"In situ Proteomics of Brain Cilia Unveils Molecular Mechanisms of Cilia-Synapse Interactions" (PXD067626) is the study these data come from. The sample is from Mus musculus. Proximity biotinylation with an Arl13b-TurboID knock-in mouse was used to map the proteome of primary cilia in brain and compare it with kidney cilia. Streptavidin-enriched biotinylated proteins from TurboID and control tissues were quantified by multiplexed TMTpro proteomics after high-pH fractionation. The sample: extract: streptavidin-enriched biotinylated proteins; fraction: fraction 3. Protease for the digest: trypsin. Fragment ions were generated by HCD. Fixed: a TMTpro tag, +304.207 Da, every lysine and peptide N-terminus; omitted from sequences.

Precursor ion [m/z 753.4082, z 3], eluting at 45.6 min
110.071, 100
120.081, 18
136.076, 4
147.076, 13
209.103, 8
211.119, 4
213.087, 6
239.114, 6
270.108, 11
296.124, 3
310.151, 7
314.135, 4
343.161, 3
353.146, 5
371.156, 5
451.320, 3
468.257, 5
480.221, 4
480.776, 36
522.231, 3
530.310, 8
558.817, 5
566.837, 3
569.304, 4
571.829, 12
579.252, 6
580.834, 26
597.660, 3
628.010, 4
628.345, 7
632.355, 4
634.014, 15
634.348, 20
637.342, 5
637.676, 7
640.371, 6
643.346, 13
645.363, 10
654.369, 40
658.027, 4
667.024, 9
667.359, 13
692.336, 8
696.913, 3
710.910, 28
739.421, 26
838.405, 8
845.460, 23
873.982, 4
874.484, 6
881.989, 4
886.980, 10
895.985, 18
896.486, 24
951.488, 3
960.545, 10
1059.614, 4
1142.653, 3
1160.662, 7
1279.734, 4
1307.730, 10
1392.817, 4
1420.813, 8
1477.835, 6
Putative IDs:
  RLAAEDVTFIGPDTHAIQ (prob. 99%)
Formula: C94[13C]7H161N25[15N]2O31; Calculated monoisotopic mass: 2257.2027 Da; Precursor mass error: +0.0 ppm; Matched intensity: 75%; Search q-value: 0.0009; Protein match: Propionyl-CoA carboxylase alpha chain, mitochondrial (Pcca, Q91ZA3); Position in protein: 151-168; Taxon: Mus musculus; Peptide ends: one end was not made by the enzyme; Order not fixed by the main ion series: R1-D6, P12-D13, H15-I17
Peaks accounted for: 110.071 = imm(H) | 120.081 = imm(F) | 147.076 = y(1) | 209.103 = internal-HA | 211.119 = internal-TH-CO | 213.087 = internal-PD | 239.114 = internal-TH | 270.108 = internal-GPD | 296.124 = internal-PDT-H2O | 310.151 = internal-THA | 314.135 = internal-PDT | 371.156 = internal-GPDT | 468.257 = y(4) | 480.776 = b(6)^2 | 522.231 = internal-PDTHA | 530.310 = b(7)^2 | 569.304 = y(5) | 571.829 = b(8)-H2O^2 | 580.834 = b(8)^2 | 645.363 = b(9)-H2O^2 | 654.369 = b(9)^2 | 710.910 = b(10)^2 | 739.421 = b(11)^2 | 838.405 = y(8) | 845.460 = b(13)^2 | 886.980 = b(14)-H2O^2 | 895.985 = b(14)^2 | 896.486 = b(14)^2 13C | 951.488 = y(9) | 960.545 = b(6) | 1059.614 = b(7) | 1142.653 = b(8)-H2O | 1160.662 = b(8) | 1279.734 = a(9) | 1307.730 = b(9) | 1392.817 = a(10) | 1420.813 = b(10) | 1477.835 = b(11)